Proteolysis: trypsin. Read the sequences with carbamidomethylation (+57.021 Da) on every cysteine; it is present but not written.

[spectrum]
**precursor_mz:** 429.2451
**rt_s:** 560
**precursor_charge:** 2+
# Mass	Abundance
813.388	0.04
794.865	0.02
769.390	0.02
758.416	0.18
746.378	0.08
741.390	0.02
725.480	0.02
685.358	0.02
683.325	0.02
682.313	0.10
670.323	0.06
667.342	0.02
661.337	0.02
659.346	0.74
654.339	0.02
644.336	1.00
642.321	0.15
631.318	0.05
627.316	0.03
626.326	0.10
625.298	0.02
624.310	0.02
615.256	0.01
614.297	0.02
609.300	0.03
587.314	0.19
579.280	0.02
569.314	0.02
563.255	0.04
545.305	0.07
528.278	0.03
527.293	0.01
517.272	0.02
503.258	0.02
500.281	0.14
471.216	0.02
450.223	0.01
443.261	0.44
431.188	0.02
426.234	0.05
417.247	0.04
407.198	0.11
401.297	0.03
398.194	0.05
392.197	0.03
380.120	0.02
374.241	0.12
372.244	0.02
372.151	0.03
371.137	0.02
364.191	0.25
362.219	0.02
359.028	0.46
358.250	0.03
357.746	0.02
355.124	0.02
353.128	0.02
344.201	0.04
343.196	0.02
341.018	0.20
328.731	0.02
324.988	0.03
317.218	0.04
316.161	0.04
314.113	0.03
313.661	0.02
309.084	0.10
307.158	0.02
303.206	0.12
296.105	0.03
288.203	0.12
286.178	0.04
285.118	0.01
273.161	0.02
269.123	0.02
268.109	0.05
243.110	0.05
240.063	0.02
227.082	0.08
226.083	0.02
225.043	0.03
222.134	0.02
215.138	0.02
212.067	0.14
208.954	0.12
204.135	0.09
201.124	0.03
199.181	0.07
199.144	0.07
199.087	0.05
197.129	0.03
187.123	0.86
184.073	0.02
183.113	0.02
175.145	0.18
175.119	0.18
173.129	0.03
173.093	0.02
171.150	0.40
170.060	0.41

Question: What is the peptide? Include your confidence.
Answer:
* VVNQELR, confident, 99%

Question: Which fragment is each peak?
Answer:
171.150  a2
175.119  y1
199.144  b2
288.203  y2
372.151  NQE internal
417.247  y3
471.216  VNQE internal
527.293  y4-H2O
528.278  y4-NH3
545.305  y4
642.321  y5-NH3
659.346  y5
741.390  y6-NH3
758.416  y6

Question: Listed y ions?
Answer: y1, y2, y3, y4, y5 and y6.

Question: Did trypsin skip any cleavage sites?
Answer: The peptide contains none.